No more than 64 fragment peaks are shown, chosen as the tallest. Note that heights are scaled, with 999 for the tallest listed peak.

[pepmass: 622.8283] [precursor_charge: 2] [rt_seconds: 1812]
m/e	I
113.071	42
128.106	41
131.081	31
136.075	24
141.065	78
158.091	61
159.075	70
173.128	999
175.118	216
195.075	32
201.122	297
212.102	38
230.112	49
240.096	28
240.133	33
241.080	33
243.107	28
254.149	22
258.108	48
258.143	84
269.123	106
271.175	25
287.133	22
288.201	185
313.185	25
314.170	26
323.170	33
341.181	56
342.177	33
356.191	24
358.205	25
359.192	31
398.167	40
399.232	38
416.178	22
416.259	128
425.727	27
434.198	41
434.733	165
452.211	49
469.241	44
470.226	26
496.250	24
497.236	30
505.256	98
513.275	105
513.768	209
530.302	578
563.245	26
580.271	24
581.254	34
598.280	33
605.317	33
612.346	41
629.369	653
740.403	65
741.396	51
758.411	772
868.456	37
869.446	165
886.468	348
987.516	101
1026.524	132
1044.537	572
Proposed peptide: SLGTQEVNQLR (99%)
Modified residues: none; Molecular formula: C51H89N17O19; Precursor error: -8.0 ppm; Matched intensity: 90%; Bond coverage: 9 of 10; Source protein: Sorting nexin-32 (SNX32, Q86XE0); Protein positions: 251-261; Organism: Homo sapiens; Residues the ladder does not order: S1-L2
Peak assignments:
| m/z | ion |
|---|---|
| 131.081 | int. GT-CO |
| 141.065 | int. GT-H2O |
| 158.091 | y1-NH3 |
| 159.075 | int. GT |
| 173.128 | a2 |
| 175.118 | y1 |
| 201.122 | b2 |
| 212.102 | int. TQ-H2O |
| 230.112 | int. TQ |
| 240.096 | int. QE-H2O |
| 240.133 | b3-H2O |
| 243.107 | int. NQ |
| 258.108 | int. QE |
| 258.143 | b3 |
| 269.123 | int. GTQ-H2O |
| 271.175 | y2-NH3 |
| 287.133 | int. GTQ |
| 288.201 | y2 |
| 341.181 | b4-H2O |
| 342.177 | int. VNQ |
| 356.191 | int. NQL |
| 359.192 | b4 |
| 399.232 | y3-NH3 |
| 416.178 | int. GTQE |
| 416.259 | y3 |
| 434.733 | y7-H2O++ |
| 469.241 | b5-H2O |
| 470.226 | b5-NH3 |
| 513.275 | y4-NH3 |
| 513.768 | y9-H2O++ |
| 530.302 | y4 |
| 598.280 | b6-H2O |
| 612.346 | y5-NH3 |
| 629.369 | y5 |
| 740.403 | y6-H2O |
| 758.411 | y6 |
| 868.456 | y7-H2O |
| 869.446 | y7-NH3 |
| 886.468 | y7 |
| 987.516 | y8 |
| 1026.524 | y9-H2O |
| 1044.537 | y9 |

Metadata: The analysed material came from Homo sapiens. How were the ions fragmented? By HCD.